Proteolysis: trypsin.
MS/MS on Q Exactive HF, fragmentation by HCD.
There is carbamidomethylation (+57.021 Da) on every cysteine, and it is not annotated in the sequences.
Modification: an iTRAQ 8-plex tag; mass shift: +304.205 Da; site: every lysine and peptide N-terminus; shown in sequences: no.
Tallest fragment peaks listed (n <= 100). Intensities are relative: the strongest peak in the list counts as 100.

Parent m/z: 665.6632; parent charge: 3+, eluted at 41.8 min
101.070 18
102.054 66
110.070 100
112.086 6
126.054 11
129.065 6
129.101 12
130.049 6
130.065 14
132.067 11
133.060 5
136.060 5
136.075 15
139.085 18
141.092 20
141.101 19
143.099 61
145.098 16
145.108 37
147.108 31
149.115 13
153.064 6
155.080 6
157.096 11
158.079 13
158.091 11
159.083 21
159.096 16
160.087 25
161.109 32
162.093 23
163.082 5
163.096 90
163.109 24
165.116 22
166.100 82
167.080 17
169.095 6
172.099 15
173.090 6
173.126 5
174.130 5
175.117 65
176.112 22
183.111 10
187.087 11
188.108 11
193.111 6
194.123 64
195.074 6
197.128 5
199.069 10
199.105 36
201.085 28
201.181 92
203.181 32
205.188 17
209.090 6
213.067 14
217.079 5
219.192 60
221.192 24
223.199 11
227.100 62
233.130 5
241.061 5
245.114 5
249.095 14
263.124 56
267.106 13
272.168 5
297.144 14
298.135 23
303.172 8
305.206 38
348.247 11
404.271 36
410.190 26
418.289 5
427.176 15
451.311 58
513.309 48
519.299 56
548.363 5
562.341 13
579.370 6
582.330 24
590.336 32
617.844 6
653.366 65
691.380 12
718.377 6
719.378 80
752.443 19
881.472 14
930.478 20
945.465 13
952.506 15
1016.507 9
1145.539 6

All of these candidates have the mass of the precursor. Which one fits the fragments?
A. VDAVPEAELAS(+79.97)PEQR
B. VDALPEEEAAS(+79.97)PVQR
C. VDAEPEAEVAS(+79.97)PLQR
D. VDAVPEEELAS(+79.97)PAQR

Best fit: C

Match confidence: 99%
Peak annotations: 175.117 y(1) | 303.172 y(2) | 513.309 y(4) | 404.271 b(1) | 519.299 b(2) | 590.336 b(3) | 719.378 b(4) | 945.465 b(6) | 1016.507 b(7) | 1145.539 b(8) | 158.091 y(1)-NH3 | 582.330 y(5)-H3PO4 | 653.366 y(6)-H3PO4 | 752.443 y(7)-H3PO4 | 881.472 y(8)-H3PO4 | 952.506 y(9)-H3PO4 | 562.341 a(3) | 691.380 a(4) | 298.135 internal AEP | 427.176 internal AEPE | 101.070 Q immonium | 102.054 E immonium | 112.086 R-NH3 immonium | 305.206 whole tag